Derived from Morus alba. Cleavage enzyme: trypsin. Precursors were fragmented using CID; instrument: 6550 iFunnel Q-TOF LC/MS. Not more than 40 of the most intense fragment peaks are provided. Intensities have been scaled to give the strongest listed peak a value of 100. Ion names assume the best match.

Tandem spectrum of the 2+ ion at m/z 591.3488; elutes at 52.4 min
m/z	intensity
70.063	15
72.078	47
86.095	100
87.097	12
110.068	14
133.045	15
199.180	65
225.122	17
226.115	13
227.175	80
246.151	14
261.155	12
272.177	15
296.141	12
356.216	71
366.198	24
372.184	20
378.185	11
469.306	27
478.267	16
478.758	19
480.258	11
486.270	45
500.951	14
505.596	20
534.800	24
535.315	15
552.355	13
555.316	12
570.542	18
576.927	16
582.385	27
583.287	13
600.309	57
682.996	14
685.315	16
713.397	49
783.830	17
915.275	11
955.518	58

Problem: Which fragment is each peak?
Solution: 261.155 (y2 +NK), 486.270 (y4 +PQ), 600.309 (y5 +N), 713.397 (y6 +L), 955.518 (y8 +EI), 478.267 (y8++), 534.800 (y9++ +I), 227.175 (b2 +LI), 356.216 (b3 +E), 469.306 (b4 +I), 582.385 (b5 +L), 372.184 (y3-NH3), 583.287 (y5-NH3), 199.180 (a2), 70.063 (imm(P)), 86.095 (imm(L/I)), 87.097 (imm(L/I) isotope)

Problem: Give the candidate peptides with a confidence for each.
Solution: LIEILNPQNK
Assignment confidence: confident, 99%